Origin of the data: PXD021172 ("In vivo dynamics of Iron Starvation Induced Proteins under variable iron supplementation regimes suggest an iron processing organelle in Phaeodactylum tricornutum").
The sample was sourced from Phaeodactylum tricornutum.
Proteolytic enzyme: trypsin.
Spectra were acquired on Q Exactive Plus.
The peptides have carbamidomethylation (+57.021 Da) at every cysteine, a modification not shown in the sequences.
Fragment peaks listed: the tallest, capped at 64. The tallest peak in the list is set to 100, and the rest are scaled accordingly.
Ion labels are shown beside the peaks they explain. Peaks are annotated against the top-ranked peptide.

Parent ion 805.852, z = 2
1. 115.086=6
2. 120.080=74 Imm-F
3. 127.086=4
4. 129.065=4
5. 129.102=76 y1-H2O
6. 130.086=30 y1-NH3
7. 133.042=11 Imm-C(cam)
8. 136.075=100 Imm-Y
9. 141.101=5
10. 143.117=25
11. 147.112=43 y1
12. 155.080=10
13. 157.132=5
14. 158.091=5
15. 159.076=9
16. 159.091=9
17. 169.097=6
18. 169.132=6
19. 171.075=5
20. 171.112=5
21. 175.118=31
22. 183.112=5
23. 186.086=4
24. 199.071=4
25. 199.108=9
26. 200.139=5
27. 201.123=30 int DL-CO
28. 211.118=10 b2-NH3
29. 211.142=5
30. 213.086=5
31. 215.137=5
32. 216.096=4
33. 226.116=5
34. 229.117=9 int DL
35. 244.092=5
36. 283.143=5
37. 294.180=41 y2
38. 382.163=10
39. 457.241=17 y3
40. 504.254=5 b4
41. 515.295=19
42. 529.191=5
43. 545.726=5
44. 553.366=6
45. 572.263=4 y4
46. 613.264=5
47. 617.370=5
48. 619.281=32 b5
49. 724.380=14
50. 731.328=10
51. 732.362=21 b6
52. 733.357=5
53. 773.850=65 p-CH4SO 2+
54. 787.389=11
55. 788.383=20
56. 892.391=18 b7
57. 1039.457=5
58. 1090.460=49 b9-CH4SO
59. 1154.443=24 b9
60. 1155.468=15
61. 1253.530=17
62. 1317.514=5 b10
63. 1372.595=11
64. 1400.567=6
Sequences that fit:
  ARFEDLCM(ox)DYFK - 99%
Chemical formula: C71H103N17O22S2
Backbone bonds with an ion: 8 of 11
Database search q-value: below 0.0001
Neutral mass: 1609.689 Da